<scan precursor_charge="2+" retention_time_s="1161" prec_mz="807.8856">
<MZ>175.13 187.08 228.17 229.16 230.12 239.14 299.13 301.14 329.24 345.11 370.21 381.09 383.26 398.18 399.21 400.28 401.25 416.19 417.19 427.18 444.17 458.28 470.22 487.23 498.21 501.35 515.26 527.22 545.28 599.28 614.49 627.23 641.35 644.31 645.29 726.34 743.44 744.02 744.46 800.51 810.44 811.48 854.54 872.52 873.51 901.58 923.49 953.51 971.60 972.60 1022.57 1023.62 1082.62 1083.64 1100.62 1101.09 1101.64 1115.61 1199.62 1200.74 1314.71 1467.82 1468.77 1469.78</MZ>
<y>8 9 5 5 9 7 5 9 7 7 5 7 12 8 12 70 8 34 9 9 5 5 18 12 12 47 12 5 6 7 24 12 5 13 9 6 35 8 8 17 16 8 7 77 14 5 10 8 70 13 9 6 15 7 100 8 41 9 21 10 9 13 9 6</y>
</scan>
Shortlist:
  ADNDVEVEELTPQR, probability 99%
PTMs: none
Chemical formula: C66H107N19O28
Theoretical neutral mass: 1613.7533 Da
Error: +2.1 ppm
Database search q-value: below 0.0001
Species: Nitrosopumilus maritimus
Fragment ions:
1100.62 → y9
872.52 → y7
400.28 → y3
971.60 → y8
501.35 → y4
743.44 → y6
416.19 → b4
614.49 → y5
1199.62 → y10
1082.62 → y9-18
873.51 → y7 13C
972.60 → y8 13C
644.31 → b6
383.26 → y3-17
515.26 → b5
399.21 → b4-17
498.21 → b5-17
487.23 → a5
627.23 → b6-17
1200.74 → y10 13C
187.08 → b2
1314.71 → y11
417.19 → b4 13C
301.14 → b3
953.51 → y8-18
175.13 → y1
401.25 → y3 13C
398.18 → b4-18

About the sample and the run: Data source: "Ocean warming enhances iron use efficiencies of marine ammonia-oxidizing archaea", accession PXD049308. Species sampled: Nitrosopumilus maritimus SCM1. The study asks how growth temperature and iron availability interact to shape iron requirements and iron use efficiency in the marine ammonia-oxidizing archaeon Nitrosopumilus maritimus SCM1. Cultures were grown at 23, 27 and 32 °C under low-iron (250 nM) and high-iron (1.25 µM) conditions, and whole-cell proteomes were compared. Sample conditions: strain: SCM1; material: whole cells; medium: trace metal clean medium with 1 mM ammonia. Digestion protease: trypsin. Tandem mass spectra were obtained on Orbitrap Fusion. Fragment m/z values are accurate only to about 0.5.